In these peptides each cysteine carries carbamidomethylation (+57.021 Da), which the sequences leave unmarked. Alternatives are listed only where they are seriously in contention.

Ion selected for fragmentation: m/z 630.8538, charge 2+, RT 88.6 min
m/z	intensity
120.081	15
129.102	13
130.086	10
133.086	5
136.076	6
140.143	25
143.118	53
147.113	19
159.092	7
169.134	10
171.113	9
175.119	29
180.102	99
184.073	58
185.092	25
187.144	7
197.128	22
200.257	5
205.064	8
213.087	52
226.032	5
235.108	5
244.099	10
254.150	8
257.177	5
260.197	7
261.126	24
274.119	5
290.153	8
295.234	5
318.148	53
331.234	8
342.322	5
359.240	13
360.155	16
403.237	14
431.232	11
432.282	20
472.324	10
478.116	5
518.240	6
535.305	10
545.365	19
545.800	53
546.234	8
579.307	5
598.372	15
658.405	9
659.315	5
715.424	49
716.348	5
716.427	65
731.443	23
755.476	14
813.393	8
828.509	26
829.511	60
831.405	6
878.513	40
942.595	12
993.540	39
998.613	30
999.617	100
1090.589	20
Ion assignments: a2 at 143.12 | y9²⁺ at 545.80 | y7 at 878.51 | y8 at 993.54 | y6 at 731.44 | y9 at 1090.59 | y4 at 432.28 | y1 at 147.11 | y5 at 545.37 | internal PDF at 360.16 | imm F at 120.08 | y1-H2O at 129.10 | y1-NH3 at 130.09 | b2 at 171.11 | internal PDFW at 546.23 | y3 at 331.23 | imm W at 159.09 | y2 at 260.20 | internal PDFWL at 659.32
Hits:
1. GIPDFWLTALK (confidence 0.99)
Modified residues: none
Elemental formula: C62H93N13O15
Precursor mass error: +1.3 ppm
Matched intensity: 29%
Bond coverage: 9 of 10
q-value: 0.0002
From protein: Nucleosome assembly protein (A0A0F7SP80)
Species: Phaffia rhodozyma
Neutral mass: 1259.693 Da
Order not fixed by the main ion series: G1-I2

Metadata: The sample derives from Phaffia rhodozyma. Conditions of this sample: strain: CBS 6938; material: cells; time: 12 h culture; extract: K-ε-GG ubiquitin remnant peptide enrichment. Digest: trypsin. Instrument: Q Exactive HF-X, HCD.